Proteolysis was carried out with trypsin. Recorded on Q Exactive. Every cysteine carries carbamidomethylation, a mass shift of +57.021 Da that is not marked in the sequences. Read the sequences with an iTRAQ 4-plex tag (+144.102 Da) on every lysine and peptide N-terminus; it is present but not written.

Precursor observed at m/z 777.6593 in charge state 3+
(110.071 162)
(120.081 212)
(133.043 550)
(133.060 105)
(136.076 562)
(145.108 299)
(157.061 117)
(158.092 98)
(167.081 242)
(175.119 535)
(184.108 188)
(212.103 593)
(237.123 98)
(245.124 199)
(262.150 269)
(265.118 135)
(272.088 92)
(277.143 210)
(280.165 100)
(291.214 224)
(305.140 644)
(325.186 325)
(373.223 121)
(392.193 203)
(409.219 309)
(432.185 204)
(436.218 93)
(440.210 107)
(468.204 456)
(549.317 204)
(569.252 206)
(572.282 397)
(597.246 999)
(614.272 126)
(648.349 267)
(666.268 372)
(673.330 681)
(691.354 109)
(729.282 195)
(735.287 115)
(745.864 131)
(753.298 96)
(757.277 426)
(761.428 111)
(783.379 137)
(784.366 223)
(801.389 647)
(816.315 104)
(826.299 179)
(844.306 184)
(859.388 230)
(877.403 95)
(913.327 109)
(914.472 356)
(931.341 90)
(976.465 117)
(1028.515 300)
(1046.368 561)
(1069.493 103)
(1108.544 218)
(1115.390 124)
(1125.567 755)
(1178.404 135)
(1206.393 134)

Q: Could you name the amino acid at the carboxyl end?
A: Arginine (R).

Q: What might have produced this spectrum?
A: CYECSSDCPNLQTYFSR (0.99)

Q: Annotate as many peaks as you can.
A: b3 = 597.25, y9 = 1125.57, y5 = 673.33, y6 = 801.39, b1 = 305.14, internal PN = 212.10, Y immonium = 136.08, b7 = 1046.37, C(cam) immonium = 133.04, y1 = 175.12, b2 = 468.20, b4 = 757.28, y4 = 572.28, y7 = 914.47, internal PNL = 325.19, y3 = 409.22, y8 = 1028.52, tag ion = 145.11, y2 = 262.15, y6-NH3 = 784.37, y9-NH3 = 1108.54, F immonium = 120.08, a1 = 277.14, a3 = 569.25, y3-NH3 = 392.19, y2-NH3 = 245.12, a4 = 729.28, internal PN-CO = 184.11, b5 = 844.31, b5-H2O = 826.30, y6-H2O = 783.38, internal TY = 265.12, a8 = 1178.40, b8 = 1206.39, b6-H2O = 913.33, a2 = 440.21, a5 = 816.32, internal TY-CO = 237.12, y1-NH3 = 158.09, b6 = 931.34

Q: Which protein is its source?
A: Gamma-crystallin A (Cryga, P04345), residues 16 to 32 (shared; other genes: 2).

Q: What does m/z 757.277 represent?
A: The peak at m/z 757.277 is assigned to b4, which represents the first 4 residues (CYEC), charge 1+.

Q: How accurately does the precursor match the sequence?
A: Error +1.6 ppm vs. calculated m/z 777.6581.

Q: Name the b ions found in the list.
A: b1, b2, b3, b4, b5, b6, b7 and b8.